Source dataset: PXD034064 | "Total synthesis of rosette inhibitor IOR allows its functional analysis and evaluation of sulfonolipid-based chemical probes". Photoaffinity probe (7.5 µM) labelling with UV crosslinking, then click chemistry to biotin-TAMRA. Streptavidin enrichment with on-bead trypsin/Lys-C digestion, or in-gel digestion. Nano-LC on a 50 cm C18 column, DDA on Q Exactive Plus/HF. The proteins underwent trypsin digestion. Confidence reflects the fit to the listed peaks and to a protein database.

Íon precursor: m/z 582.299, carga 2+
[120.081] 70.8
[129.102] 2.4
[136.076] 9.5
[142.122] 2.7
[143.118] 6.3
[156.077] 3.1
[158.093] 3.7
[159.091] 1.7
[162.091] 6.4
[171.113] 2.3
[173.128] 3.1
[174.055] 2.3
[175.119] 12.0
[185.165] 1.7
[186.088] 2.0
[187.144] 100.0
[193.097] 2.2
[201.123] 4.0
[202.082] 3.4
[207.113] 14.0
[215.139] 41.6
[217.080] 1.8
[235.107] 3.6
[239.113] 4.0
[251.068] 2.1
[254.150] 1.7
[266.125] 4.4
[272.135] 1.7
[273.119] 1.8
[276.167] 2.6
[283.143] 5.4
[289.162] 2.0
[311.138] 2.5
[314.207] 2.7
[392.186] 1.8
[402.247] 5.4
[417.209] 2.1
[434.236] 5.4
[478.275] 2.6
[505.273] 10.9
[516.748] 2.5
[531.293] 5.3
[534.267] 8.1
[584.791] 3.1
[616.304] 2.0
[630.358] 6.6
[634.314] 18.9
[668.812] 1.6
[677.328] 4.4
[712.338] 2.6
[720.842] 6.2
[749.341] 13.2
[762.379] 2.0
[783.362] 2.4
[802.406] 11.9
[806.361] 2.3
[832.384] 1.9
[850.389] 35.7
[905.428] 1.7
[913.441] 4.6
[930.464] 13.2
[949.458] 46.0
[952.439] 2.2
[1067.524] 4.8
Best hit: TIVTDEAGTTR
Estimated confidence: almost certain
Other contenders: none
Theoretical neutral mass: 1162.5830 Da
Intensity explained: 55%
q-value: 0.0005
Protein: GTPase Der (der, A0A918PV63)
Position in protein: 203-213
Protein's organism: Echinicola pacifica
Precursor neutral mass: 1162.583 Da
Peak assignments:
  158.093 y1-NH3
  173.128 internal VT-CO
  175.119 y1
  187.144 a2
  201.123 internal VT
  215.139 b2
  217.080 internal TD
  276.167 y2
  314.207 b3
  417.209 y4-NH3
  434.236 y4
  505.273 y5
  616.304 y6-H2O
  634.314 y6
  749.341 y7
  832.384 y8-H2O
  850.389 y8
  949.458 y9